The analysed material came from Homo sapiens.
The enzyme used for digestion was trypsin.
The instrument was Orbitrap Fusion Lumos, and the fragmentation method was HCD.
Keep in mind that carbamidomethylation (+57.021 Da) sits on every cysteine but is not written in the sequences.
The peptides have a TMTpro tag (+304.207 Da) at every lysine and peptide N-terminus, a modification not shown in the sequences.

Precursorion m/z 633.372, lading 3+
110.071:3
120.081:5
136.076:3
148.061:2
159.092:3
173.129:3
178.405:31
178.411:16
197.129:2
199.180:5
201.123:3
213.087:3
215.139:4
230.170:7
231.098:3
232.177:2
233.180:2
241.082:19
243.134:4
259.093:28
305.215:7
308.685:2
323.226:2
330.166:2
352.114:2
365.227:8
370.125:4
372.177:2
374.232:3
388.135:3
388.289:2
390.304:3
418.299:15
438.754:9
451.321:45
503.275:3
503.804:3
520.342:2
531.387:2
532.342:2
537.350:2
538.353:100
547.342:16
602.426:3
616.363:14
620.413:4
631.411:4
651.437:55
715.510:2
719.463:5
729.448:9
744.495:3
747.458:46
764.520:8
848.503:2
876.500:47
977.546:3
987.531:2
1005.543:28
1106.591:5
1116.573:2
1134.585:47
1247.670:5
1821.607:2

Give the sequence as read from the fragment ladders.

The precursor has m/z 633.372 and charge 3+, which gives a neutral mass of 1897.094 Da.

y-ion ladder, read starting at the C-terminus, from H2O plus a proton (19.018):
y1 451.321: +432.303 = K(+304.21)
y2 538.353: +87.032 = S
y3 651.437: +113.084 = L/I
y4 764.520: +113.083 = L/I
The whole peptide (MH+) lies 1133.58 above the last y ion, matching a stretch of undetermined residues

From a start of one proton (1.007), the b ions read from the N-terminal end:
b1 418.299: +417.292 = L/I with the terminal +304.21
b2 547.342: +129.043 = E
b4 747.458: +200.116 = a gap consistent with L/I + S, or T + V
b5 876.500: +129.042 = E
b6 1005.543: +129.043 = E
b7 1134.585: +129.042 = E
b8 1247.670: +113.085 = L/I
Delta (MH+ - H2O - last b): 632.42 = a stretch of undetermined residues

The steps fix LE[200.116]EEELLSK, where a mass stands for residues that they leave open. I and L are not distinguished.

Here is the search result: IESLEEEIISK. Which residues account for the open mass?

200.116 Da is SL, whose residues add up to 200.116.
The whole peptide comes to 1897.091 Da, against 1897.094 measured.

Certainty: 99%
Peak annotations: 173.13 [int(SL-CO)], 201.12 [int(SL)], 215.14 [int(LE-CO)], 231.10 [int(EE-CO)], 241.08 [int(EE-H2O)], 243.13 [int(LE)], 259.09 [int(EE)], 305.22 [whole tag], 330.17 [int(ESL)], 370.13 [int(EEE-H2O)], 372.18 [int(LEE)], 388.14 [int(EEE)], 390.30 [a1], 418.30 [b1], 451.32 [y1], 520.34 [y2-H2O], 538.35 [y2], 547.34 [b2], 616.36 [b3-H2O], 651.44 [y3], 719.46 [a4], 729.45 [b4-H2O], 747.46 [b4], 764.52 [y4], 848.50 [a5], 876.50 [b5], 977.55 [a6], 987.53 [b6-H2O], 1005.54 [b6], 1106.59 [a7], 1116.57 [b7-H2O], 1134.59 [b7], 1247.67 [b8]